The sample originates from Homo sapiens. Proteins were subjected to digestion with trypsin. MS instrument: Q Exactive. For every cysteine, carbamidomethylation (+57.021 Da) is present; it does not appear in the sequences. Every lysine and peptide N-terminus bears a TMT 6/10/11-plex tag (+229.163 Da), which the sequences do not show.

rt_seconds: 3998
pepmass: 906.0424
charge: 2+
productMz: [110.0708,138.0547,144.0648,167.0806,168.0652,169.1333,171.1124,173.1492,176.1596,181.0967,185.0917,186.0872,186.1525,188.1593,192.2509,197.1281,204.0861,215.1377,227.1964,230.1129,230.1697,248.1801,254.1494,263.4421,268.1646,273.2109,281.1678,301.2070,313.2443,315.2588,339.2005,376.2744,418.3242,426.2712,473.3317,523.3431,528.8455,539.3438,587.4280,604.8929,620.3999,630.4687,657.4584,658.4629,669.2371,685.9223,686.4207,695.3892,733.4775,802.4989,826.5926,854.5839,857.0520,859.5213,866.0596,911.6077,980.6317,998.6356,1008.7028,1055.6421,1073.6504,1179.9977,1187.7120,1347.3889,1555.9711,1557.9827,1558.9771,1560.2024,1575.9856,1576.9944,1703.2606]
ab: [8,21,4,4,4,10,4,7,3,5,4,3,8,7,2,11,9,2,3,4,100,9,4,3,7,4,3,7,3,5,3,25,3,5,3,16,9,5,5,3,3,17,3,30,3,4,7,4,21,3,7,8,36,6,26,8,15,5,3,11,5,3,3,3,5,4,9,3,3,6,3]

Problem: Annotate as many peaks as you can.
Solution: 230.1697 whole tag, 254.1494 int(PVG), 273.2109 a1, 301.2070 b1, 376.2744 y1, 523.3431 y2, 539.3438 b7-H3PO4++, 630.4687 a2, 658.4629 b2, 733.4775 y4, 802.4989 y5-H3PO4, 826.5926 a4, 854.5839 b4, 857.0520 prec-H3PO4++, 859.5213 y6-H3PO4, 911.6077 b5, 980.6317 b6-H3PO4, 1055.6421 y8-H3PO4

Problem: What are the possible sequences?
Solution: AKPVGS(+79.97)PLFK
Reliability: firm